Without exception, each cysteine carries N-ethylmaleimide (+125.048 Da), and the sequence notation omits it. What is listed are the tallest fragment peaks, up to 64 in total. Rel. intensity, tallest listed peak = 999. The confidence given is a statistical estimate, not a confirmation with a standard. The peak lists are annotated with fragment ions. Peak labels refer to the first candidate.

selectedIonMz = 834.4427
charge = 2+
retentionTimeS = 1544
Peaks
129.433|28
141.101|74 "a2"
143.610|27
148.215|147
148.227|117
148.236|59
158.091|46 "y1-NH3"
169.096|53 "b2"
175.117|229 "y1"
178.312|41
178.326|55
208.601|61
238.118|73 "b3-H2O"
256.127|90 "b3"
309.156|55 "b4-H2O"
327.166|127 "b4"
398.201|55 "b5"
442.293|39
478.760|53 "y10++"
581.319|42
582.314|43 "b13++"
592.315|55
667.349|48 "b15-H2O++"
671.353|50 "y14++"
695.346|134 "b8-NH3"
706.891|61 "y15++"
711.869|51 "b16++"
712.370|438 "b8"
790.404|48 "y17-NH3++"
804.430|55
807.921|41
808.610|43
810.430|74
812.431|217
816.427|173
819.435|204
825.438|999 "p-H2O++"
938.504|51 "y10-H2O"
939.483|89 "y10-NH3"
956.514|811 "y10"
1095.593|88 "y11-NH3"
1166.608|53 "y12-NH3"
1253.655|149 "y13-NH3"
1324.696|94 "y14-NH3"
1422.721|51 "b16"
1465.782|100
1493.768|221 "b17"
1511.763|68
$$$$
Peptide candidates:
  APSAASARPPVASTSAAR 99%
Mods: none
Formula: C69H118N24O24
Calculated monoisotopic mass: 1666.8751 Da
Mass error: -2.5 ppm
Explained intensity: 72%
Backbone bonds with an ion: 8 of 17
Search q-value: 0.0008
Stretches of unproven order: A1-P2, S6-R8, P9-S13, T14-A16

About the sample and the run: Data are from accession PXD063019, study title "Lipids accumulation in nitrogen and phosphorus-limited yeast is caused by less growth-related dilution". Species in the dataset: Yarrowia lipolytica and Rhodotorula toruloides. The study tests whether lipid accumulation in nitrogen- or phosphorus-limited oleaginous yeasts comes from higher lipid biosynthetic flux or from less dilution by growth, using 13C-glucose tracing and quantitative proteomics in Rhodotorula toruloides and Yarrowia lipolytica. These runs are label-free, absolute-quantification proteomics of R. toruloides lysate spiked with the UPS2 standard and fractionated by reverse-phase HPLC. Experimental condition: strain: IFO0880; material: cells; method: label-free data-dependent acquisition, Orbitrap Fusion Lumos. Protein digestion was performed with trypsin. Ions fragmented via HCD.